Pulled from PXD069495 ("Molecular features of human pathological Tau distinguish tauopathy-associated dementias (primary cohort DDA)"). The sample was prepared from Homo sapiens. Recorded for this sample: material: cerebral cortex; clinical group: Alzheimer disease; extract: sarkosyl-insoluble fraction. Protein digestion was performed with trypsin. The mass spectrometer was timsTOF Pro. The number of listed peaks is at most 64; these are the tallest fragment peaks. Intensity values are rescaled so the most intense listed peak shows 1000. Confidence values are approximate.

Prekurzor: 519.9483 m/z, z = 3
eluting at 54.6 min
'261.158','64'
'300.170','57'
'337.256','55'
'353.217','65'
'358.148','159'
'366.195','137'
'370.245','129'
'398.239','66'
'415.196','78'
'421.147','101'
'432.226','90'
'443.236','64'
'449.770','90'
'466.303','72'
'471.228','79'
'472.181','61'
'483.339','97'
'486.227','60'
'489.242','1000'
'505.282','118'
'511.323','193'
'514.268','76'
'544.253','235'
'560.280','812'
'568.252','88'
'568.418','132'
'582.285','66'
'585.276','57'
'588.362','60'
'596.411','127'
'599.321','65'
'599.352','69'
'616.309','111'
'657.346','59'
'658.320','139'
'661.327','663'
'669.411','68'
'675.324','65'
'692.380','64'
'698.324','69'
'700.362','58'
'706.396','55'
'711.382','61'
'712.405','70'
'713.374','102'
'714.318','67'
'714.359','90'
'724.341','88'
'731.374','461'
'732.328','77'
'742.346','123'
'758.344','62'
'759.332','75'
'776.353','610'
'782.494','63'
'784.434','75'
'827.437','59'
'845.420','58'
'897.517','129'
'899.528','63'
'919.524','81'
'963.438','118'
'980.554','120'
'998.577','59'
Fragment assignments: 432.23 (y3 +QER), 489.24 (y4 +G), 560.28 (y5 +A), 661.33 (y6 +T), 776.35 (y7 +D), 596.41 (b5), 782.49 (b6 +W), 897.52 (b7 +D), 998.58 (b8 +T), 692.38 (b12(2+)), 415.20 (y3-NH3), 471.23 (y4-H2O), 758.34 (y7-H2O), 759.33 (y7-NH3), 714.36 (y12-NH3(2+)), 337.26 (b3-H2O), 466.30 (b4-NH3), 980.55 (b8-H2O), 568.42 (a5), 514.27 (prec-NH3(3+)), 300.17 (int. IW), 370.25 (int. KLQ)
Putative peptide: IKLQIWDTAGQER (prob. 50%) or IKIQLWDTAGQER (prob. 25%) or IKLQLWDTAGQER (prob. 25%)
Neutral mass: 1556.823 Da